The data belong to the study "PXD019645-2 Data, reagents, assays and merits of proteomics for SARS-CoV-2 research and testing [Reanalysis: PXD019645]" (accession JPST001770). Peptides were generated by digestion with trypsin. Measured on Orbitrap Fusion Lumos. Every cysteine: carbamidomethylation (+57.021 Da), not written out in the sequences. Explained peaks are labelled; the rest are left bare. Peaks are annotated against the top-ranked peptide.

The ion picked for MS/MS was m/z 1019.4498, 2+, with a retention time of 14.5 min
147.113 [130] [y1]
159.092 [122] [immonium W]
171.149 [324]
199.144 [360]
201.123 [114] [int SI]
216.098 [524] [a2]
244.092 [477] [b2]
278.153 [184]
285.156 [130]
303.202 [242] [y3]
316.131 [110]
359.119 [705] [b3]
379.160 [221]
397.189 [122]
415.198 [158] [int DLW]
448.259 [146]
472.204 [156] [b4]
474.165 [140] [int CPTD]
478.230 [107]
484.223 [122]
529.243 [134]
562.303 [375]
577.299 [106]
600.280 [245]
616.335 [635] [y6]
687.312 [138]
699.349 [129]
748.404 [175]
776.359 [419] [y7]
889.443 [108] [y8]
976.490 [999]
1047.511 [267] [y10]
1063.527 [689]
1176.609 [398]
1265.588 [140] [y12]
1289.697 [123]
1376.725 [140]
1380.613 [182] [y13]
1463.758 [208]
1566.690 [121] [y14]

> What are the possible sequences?
NEDLWDSMASICPTDGVK (confidence 99%)

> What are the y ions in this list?
y1, y3, y6, y7, y8, y10, y12, y13 and y14.

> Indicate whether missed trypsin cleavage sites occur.
Missed cleavages: none.